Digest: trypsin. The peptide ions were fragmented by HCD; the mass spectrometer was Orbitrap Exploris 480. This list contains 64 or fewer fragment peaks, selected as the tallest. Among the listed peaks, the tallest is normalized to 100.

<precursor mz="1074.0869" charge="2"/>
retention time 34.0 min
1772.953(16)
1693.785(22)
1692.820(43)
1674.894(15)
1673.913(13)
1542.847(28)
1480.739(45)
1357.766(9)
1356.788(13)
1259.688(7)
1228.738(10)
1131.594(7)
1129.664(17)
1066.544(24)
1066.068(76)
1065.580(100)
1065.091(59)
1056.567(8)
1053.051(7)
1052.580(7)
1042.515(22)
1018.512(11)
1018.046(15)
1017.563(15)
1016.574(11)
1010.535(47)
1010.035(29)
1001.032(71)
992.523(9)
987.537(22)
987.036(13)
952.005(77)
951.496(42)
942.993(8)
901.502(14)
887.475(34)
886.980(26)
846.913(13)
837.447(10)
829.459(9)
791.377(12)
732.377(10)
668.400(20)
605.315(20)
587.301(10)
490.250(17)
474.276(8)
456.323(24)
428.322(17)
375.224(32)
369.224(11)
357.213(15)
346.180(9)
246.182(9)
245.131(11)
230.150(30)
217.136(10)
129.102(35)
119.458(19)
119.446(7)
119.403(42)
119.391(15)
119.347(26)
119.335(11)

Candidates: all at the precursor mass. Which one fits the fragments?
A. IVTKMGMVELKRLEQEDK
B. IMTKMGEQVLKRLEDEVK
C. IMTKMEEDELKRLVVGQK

B

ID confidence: 99%
Explained peaks: 1065.580 -> parent-NH3(2+) | 952.005 -> y16(2+) | 1001.032 -> b17(2+) | 1065.091 -> parent-H2O(2+) | 951.496 -> b16(2+) | 129.102 -> y1-H2O | 887.475 -> b15(2+) isotope | 375.224 -> y3 | 230.150 -> int(TK) | 1542.847 -> y13 | 886.980 -> b15(2+) | 605.315 -> b5 | 1129.664 -> y9 | 490.250 -> y4 | 1772.953 -> b15 | 357.213 -> y3-H2O | 901.502 -> y15(2+) | 1673.913 -> y14 | 1356.788 -> y11 | 791.377 -> b7 | 1016.574 -> y8 | 1018.512 -> b9 | 245.131 -> b2 | 217.136 -> a2 | 732.377 -> y6 | 1228.738 -> y10 | 837.447 -> y14(2+) | 587.301 -> b5-H2O | 246.182 -> y2 | 829.459 -> b14(2+) | 346.180 -> b3 | 992.523 -> b17-NH3(2+) | 474.276 -> b4 | 942.993 -> b16-NH3(2+) | 1259.688 -> b11 | 1131.594 -> b10
Likely co-fragmented peptide: KITIPDPNNIGPMTTWPPR, charge 2, m/z 1074.57; its peaks: 369.224 -> y3 | 668.400 -> b6 | 1042.515 -> y9 | 1480.739 -> y13 | 1692.820 -> y15